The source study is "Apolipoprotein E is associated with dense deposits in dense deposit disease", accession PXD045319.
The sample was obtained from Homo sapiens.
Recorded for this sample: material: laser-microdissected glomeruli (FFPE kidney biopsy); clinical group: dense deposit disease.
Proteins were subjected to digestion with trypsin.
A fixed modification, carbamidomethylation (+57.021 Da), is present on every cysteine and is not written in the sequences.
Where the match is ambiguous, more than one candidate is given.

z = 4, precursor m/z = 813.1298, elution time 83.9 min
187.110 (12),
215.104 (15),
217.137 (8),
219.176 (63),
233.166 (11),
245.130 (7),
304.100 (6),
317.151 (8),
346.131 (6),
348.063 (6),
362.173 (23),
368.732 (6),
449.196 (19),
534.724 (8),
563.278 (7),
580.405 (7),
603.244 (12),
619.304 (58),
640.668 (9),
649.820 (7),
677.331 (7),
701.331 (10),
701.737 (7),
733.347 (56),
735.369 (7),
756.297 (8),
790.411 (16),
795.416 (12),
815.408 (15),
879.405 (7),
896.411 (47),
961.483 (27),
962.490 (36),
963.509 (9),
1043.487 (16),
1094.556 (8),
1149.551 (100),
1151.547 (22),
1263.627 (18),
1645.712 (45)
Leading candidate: TAGYGINILGMDPLSTPFDNEFYNGLCNR (highly likely)
Elemental formula: C143H213N37O46S2
Calculated monoisotopic mass: 3248.4907 Da
Precursor error: -0.2 ppm
Intensity explained: 37%
Cleavages seen: 8 of 28
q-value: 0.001
Ions assigned:
int(GMD)	304.10
y3	449.20
int(PFDNE)	603.24
y5	619.30
b7	677.33
y6	733.35
b8	790.41
y7	896.41
y8	1043.49
y13	1645.71